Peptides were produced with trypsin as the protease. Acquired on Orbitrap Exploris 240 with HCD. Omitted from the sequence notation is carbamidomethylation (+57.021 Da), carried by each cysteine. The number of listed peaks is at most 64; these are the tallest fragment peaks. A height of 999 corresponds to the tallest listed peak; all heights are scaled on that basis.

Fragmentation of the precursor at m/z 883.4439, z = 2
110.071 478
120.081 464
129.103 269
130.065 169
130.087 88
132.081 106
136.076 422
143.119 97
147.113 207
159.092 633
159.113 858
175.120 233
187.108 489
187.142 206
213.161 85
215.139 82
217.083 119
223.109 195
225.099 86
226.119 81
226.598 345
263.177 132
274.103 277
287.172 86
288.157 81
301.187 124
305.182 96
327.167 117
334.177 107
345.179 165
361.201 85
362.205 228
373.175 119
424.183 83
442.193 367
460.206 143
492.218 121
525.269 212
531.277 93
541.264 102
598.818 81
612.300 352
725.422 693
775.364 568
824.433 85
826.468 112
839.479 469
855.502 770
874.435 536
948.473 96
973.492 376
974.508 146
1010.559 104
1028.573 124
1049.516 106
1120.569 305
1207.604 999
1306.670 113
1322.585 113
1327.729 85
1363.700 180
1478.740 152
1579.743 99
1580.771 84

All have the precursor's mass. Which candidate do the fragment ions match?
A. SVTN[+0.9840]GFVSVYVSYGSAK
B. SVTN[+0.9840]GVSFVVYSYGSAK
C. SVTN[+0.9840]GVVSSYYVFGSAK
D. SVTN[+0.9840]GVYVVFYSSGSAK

(B)
Count the b and y ions that match: 14 for A, 16 for B, 11 for C and 11 for D.

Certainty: 99%
Fragment matches: 1207.604 y11, 159.113 a2, 775.364 y7, 874.435 y8, 187.108 b2, 120.081 immonium F, 136.076 immonium Y, 973.492 y9, 442.193 b5-H2O, 612.300 y6, 1120.569 y10, 274.103 int. TN[+0.9840]G, 129.103 y1-H2O, 362.205 y4, 525.269 y5, 147.113 y1, 1363.700 y13, 345.179 y4-NH3, 1478.740 y14, 460.206 b5, 217.083 int. TN[+0.9840], 373.175 int. VTN[+0.9840]G, 1306.670 y12, 334.177 int. VSF, 541.264 b6-H2O, 305.182 y3, 130.087 y1-NH3, 287.172 y3-H2O, 288.157 b3